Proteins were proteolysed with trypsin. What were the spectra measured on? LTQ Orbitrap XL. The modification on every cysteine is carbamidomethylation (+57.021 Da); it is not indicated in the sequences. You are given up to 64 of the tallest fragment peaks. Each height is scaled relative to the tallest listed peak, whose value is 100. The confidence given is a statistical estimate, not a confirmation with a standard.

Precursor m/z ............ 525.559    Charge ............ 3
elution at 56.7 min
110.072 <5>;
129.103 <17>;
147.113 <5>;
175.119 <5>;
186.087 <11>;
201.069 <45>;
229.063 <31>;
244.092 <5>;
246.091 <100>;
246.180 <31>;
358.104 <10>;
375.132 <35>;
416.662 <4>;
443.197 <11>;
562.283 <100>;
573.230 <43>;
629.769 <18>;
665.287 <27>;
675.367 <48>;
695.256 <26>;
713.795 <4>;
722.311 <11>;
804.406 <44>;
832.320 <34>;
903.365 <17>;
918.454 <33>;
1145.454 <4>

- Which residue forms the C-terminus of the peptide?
  Arginine, i.e. R.

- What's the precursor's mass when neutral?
  Computed: 1573.655 Da. Method: (m/z − 1.00728) × 3.

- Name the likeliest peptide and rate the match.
  MNALNQAHCEACR
Match probability: 99%

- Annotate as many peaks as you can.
  imm H (110.072), y(1) (175.119), int NA (186.087), b(2)-NH3 (229.063), b(2) (246.091), y(6)++ (416.662), y(9)++ (573.230), y(10)++ (629.769), y(11)++ (665.287), y(5) (695.256), y(12)-NH3++ (713.795), y(12)++ (722.311), y(6) (832.320), y(7) (903.365), y(9) (1145.454)